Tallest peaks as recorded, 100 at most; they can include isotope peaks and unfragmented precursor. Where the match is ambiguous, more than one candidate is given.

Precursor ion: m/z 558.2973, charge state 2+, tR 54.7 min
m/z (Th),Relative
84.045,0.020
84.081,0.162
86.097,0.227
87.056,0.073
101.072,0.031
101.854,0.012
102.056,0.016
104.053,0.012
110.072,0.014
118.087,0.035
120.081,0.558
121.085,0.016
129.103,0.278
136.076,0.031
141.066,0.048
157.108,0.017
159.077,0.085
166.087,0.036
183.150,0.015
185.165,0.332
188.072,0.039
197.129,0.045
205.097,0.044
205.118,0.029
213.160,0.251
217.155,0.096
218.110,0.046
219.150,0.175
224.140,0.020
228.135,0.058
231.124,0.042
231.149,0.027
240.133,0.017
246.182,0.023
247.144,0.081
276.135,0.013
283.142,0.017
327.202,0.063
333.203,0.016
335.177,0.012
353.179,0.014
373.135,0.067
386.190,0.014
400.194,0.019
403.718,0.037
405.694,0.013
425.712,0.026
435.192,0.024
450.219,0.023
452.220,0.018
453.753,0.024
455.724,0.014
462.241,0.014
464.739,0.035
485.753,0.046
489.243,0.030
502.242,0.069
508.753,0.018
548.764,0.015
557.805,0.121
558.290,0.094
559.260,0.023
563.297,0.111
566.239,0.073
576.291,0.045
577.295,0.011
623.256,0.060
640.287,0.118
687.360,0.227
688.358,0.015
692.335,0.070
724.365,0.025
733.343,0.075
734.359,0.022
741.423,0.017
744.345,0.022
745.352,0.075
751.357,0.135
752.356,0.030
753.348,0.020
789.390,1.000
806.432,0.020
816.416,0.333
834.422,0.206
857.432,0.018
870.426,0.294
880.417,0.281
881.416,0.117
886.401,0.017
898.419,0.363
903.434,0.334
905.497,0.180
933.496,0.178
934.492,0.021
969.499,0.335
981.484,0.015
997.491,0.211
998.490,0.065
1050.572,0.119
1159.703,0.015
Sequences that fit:
#1 VLNPETRTW (prob. 0.99)
Mods: none
Formula: C50H78N14O15
Explained intensity: 28%
Cleavages seen: 6 of 8
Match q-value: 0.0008
Neutral mass: 1114.580 Da
Peak assignments:
* 84.045 = imm. E-18
* 86.097 = imm. L/I
* 87.056 = imm. N
* 102.056 = imm. E
* 185.165 = a2
* 205.097 = y1
* 213.160 = b2
* 327.202 = b3
* 386.190 = y6-18^2
* 452.220 = y7^2
* 462.241 = y3
* 563.297 = y4
* 692.335 = y5
* 789.390 = y6
* 886.401 = y7-17
* 903.434 = y7

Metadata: Species sampled: Homo sapiens. Conditions of this sample: extract: MHC class I immunoprecipitated peptides. The experiment did not involve protease digestion of the sample. The mass spectrometer used for acquisition was orbitrap.